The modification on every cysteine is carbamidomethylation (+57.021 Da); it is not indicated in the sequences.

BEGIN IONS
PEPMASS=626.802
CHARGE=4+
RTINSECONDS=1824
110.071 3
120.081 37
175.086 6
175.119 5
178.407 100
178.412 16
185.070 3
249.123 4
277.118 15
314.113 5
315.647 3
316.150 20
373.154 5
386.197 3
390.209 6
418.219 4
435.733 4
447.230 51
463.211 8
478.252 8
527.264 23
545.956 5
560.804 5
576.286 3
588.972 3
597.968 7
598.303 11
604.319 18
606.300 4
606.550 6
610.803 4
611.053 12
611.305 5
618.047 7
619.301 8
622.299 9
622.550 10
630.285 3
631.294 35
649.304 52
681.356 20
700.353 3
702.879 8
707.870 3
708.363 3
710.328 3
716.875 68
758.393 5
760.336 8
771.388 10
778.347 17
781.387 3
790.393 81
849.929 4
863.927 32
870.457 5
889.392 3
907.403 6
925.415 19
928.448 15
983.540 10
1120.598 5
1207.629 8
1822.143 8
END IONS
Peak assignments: 110.07 immonium H; 120.08 immonium F; 175.12 y(1); 249.12 int(FE-28); 277.12 int(FE); 316.15 y(5)-18^2; 373.15 int(PGAM(+15.99)); 386.20 b(8)^2; 390.21 y(3); 418.22 b(3); 435.73 b(9)^2; 447.23 y(4); 463.21 y(7)^2; 478.25 b(15)^3; 527.26 b(16)^3; 560.80 b(11)^2; 576.29 b(17)^3; 604.32 b(12)^2; 610.80 precursor-64^4; 619.30 b(18)^3; 622.30 precursor-18^4; 622.55 precursor-17^4; 631.29 y(5)-18; 649.30 y(5); 681.36 b(14)^2; 700.35 b(7); 707.87 b(15)-18^2; 708.36 b(15)-17^2; 716.88 b(15)^2; 760.34 y(6)-18; 771.39 b(8); 778.35 y(6); 781.39 b(16)-18^2; 790.39 b(16)^2; 863.93 b(17)^2; 870.46 b(9); 907.40 y(7)-18; 925.42 y(7); 928.45 b(18)^2; 983.54 b(10); 1120.60 b(11); 1207.63 b(12)
Suggested sequence: NFRPAGGAVLHSPGAM(+15.99)FEW(+15.99)GSQR
Reliability: fairly confident
From protein: Protein rogdi homolog (ROGDI, Q9GZN7)
Residues: 216-238
Taxon: Homo sapiens
Observed mass: 2503.179 Da
Order not fixed by the main ion series: N1-R3, P4-G7, P13-G14, S21-Q22

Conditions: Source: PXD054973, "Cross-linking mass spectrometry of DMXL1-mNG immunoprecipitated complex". The sample analysed here came from Homo sapiens. Cross-linking mass spectrometry was used to capture protein interactions within the DMXL1 complex, which relates to V-ATPase. DMXL1 tagged with mNeonGreen was affinity-purified from U2OS cells and the immune complexes were cross-linked on beads with DSSO. Conditions of this sample: strain: U2OS; material: cells; genotype: DMXL1-mNeonGreen tagged; extract: anti-mNeonGreen immunoprecipitate, DSSO cross-linked peptides. Enzyme: trypsin. Acquisition: HCD on Orbitrap Fusion Lumos.